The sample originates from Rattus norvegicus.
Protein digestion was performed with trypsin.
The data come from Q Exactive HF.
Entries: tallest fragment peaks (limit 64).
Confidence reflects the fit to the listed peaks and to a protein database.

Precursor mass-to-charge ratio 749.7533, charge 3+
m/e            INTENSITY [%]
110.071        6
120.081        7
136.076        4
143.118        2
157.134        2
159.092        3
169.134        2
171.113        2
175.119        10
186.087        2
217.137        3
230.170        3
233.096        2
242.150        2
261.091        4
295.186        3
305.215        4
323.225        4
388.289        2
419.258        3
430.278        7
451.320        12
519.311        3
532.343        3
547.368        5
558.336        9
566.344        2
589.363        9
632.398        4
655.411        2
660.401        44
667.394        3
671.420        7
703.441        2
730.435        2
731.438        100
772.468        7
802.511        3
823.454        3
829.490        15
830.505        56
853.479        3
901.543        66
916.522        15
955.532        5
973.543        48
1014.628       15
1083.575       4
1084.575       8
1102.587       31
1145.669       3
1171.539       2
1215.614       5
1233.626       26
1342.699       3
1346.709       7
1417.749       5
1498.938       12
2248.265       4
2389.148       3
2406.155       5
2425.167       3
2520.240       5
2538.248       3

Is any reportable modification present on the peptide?
Yes, it has a TMTpro tag on the N-terminus.

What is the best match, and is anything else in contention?
- [TMTpro]-NLGAAVAIMEGSGTIQGVVR (confidence 0.99)

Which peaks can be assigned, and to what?
731.438  b5
901.543  b7
830.505  b6
973.543  y10
660.401  b4
1102.587  y11
1233.626  y12
916.522  y9
1014.628  b8
829.490  y8
175.119  y1
589.363  b3
558.336  y5
1084.575  y11-18
430.278  y4
772.468  y7
671.420  y6
1346.709  y13
1215.614  y12-18
955.532  y10-18
1417.749  y14
261.091  ME internal
305.215  intact tag
419.258  b1
802.511  a6
532.343  b2
1145.669  b9
703.441  a5
242.150  IQ internal
233.096  ME-28 internal
186.087  QG internal
171.113  LG internal
143.118  LG-28 internal

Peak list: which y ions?
y1, y4, y5, y6, y7, y8, y9, y10, y11, y12, y13 and y14.

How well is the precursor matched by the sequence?
The computed m/z is 749.7532; the error is therefore +0.1 ppm.

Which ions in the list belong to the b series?
b1, b2, b3, b4, b5, b6, b7, b8 and b9.

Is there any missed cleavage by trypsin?
There are none.